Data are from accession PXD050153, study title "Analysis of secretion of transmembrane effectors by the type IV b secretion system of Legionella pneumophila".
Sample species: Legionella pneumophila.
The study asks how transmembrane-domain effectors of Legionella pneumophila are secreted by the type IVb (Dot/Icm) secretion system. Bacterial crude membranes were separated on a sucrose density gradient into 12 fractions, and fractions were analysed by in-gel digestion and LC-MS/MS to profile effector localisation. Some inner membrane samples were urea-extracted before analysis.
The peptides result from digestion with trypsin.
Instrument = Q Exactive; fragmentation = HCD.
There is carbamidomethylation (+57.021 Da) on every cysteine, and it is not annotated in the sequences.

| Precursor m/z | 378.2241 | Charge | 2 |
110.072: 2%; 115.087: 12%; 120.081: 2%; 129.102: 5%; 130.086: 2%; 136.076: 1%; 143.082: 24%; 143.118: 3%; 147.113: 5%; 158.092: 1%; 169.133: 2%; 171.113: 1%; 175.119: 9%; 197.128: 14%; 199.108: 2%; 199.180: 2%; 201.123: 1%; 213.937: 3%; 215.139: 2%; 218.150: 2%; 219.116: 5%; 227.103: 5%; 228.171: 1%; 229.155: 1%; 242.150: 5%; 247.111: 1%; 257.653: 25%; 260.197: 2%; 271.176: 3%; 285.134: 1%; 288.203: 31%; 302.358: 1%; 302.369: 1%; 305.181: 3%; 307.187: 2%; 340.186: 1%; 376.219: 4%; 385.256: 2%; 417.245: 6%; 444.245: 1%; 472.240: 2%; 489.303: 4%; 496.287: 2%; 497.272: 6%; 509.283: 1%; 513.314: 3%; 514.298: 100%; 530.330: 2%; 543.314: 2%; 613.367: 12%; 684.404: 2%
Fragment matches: [(175.12, "y1"), (288.20, "y2"), (417.25, "y3"), (514.30, "y4"), (257.65, "y4 2+"), (613.37, "y5"), (307.19, "y5 2+"), (684.40, "y6"), (143.08, "b2"), (242.15, "b3"), (158.09, "y1-NH3"), (271.18, "y2-NH3"), (496.29, "y4-H2O"), (497.27, "y4-NH3"), (115.09, "a2"), (143.12, "internal AV-CO"), (169.13, "internal VP-CO"), (171.11, "internal AV"), (197.13, "internal VP"), (199.11, "internal PE-CO"), (227.10, "internal PE"), (340.19, "internal PEI")]
Interpretation: AAVPEIR
Match confidence: 0.99
Next best: none
Modifications: none
Calculated monoisotopic mass: 754.4337 Da
Mass error: -0.1 ppm
Matched intensity: 80%
Cleavages seen: 6 of 6
Order taken from the database: none